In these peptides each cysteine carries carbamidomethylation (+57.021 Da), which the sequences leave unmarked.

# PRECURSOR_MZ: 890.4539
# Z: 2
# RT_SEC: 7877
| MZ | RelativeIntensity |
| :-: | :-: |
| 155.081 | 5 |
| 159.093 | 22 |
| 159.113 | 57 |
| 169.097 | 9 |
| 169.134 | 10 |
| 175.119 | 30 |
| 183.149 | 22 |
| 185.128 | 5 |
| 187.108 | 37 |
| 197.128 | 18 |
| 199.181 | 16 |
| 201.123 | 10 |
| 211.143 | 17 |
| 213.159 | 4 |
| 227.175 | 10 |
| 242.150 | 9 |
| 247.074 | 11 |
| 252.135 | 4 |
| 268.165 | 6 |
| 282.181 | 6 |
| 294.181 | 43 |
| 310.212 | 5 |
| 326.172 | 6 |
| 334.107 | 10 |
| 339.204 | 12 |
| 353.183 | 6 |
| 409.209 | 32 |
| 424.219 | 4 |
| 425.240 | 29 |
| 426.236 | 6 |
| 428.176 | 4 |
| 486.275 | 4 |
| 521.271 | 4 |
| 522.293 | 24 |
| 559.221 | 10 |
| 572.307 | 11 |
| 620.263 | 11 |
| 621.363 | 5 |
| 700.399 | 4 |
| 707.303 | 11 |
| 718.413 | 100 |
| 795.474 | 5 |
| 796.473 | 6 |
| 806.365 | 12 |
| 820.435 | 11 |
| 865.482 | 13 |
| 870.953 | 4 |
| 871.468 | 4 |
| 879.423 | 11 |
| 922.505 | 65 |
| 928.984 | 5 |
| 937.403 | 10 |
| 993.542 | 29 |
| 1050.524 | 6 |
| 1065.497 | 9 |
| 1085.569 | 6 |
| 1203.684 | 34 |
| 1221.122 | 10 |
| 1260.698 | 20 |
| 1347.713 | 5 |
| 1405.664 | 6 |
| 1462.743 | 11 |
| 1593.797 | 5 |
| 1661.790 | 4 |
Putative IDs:
  SVMDSGPLAGFPVIDFK (near certain, 99%)
Error: +1.1 ppm; Matched intensity: 72%; Bonds covered: 11 of 16; Protein match: Elongation factor G (fusA, Q5LMR4); Residues the ladder does not order: S1-V2, M3-S5, P7-L8, F16-K17
Annotated peaks:
internal-GP 155.081
a2 159.113
b2-H2O 169.097
internal-PV-CO 169.134
internal-PL-CO 183.149
internal-LA 185.128
b2 187.108
internal-PV 197.128
internal-PL 211.143
internal-VI 213.159
internal-LAG 242.150
internal-MD 247.074
internal-GPL 268.165
internal-PLA 282.181
y2 294.181
internal-PVI 310.212
internal-MDS 334.107
internal-GPLA 339.204
y3 409.209
internal-PVID 425.240
internal-PLAGF 486.275
y4 522.293
b6-H2O 559.221
internal-PVIDF 572.307
y5 621.363
y6-H2O 700.399
y6 718.413
y7 865.482
y8 922.505
y9 993.542
y11 1203.684
y12 1260.698
y15 1593.797

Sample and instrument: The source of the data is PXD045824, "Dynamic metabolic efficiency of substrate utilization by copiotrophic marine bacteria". The study's record names Alteromonas macleodii and Ruegeria pomeroyi DSS-3. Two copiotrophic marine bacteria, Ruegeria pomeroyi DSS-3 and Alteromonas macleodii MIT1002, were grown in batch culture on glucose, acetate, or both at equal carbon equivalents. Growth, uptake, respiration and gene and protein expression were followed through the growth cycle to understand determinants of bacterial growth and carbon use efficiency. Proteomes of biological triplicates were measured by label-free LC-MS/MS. Enzymatic digestion was performed using trypsin. Recorded on Orbitrap Fusion.